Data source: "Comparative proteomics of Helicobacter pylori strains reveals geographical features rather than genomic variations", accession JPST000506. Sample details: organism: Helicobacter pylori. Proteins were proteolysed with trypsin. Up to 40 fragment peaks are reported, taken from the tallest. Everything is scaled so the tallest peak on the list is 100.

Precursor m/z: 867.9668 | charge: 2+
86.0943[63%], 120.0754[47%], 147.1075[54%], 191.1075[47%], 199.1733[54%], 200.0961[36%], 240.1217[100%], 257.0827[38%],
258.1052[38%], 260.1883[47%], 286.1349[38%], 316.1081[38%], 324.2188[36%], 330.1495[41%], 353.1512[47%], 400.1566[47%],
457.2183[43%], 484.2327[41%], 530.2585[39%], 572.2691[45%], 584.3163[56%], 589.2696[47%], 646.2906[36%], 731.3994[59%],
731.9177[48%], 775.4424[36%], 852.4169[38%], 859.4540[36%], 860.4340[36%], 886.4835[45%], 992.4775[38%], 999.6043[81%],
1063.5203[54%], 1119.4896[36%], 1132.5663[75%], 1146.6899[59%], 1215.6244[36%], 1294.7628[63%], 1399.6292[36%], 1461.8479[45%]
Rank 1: WSPAFFGVKPNMIIK
Probability correct: 35%
Other contenders: other (confidence 65%)
Labelled peaks:
86.0943[63%] = Imm-L/I, 120.0754[47%] = ?, 147.1075[54%] = ?, 191.1075[47%] = ?, 199.1733[54%] = ?, 200.0961[36%] = ?, 240.1217[100%] = ?, 257.0827[38%] = ?,
258.1052[38%] = ?, 260.1883[47%] = ?, 286.1349[38%] = ?, 316.1081[38%] = ?, 324.2188[36%] = ?, 330.1495[41%] = ?, 353.1512[47%] = ?, 400.1566[47%] = ?,
457.2183[43%] = ?, 484.2327[41%] = ?, 530.2585[39%] = ?, 572.2691[45%] = ?, 584.3163[56%] = ?, 589.2696[47%] = b5, 646.2906[36%] = ?, 731.3994[59%] = ?,
731.9177[48%] = ?, 775.4424[36%] = ?, 852.4169[38%] = ?, 859.4540[36%] = parent-NH3 2+, 860.4340[36%] = ?, 886.4835[45%] = ?, 992.4775[38%] = ?, 999.6043[81%] = y9,
1063.5203[54%] = ?, 1119.4896[36%] = ?, 1132.5663[75%] = ?, 1146.6899[59%] = y10, 1215.6244[36%] = ?, 1294.7628[63%] = ?, 1399.6292[36%] = ?, 1461.8479[45%] = y13